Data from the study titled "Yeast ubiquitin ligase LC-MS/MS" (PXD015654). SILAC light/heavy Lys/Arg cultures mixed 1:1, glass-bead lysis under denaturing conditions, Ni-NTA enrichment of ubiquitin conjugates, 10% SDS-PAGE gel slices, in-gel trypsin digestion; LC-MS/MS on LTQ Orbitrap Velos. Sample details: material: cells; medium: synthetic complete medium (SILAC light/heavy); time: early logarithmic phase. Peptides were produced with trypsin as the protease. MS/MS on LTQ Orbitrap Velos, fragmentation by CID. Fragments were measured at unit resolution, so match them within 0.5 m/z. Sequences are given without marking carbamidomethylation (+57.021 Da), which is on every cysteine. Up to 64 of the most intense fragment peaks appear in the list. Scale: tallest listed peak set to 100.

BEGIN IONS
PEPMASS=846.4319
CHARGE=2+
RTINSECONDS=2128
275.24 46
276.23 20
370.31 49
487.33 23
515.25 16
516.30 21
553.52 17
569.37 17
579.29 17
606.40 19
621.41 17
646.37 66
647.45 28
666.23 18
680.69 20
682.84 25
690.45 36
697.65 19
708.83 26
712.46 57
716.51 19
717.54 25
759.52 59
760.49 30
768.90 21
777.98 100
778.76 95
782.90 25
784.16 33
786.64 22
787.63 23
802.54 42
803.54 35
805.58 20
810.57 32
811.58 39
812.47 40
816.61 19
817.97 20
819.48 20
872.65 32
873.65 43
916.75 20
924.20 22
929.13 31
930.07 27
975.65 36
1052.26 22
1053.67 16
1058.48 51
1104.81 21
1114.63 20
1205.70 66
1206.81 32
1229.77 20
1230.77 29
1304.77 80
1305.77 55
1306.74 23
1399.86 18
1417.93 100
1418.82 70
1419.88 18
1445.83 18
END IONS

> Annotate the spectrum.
{"y(8)": 975.65, "y(10)": 1205.70, "y(11)": 1304.77, "y(12)": 1417.93, "y(13)²⁺": 777.98, "b(2)": 275.24, "b(4)": 487.33, "y(12)-H2O": 1399.86, "b(3)-H2O": 370.31, "y(6) or b(6)": 717.54, "y(10) 13C": 1206.81, "y(11) 13C": 1305.77, "y(12) 13C": 1418.82}

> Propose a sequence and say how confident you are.
* HHLVTEEELNELTK - near certain

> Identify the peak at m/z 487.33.
The signal at m/z 487.33 is annotated b(4): the first 4 residues (HHLV), charge 1+.

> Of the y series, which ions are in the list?
y8, y10, y11, y12 and y13.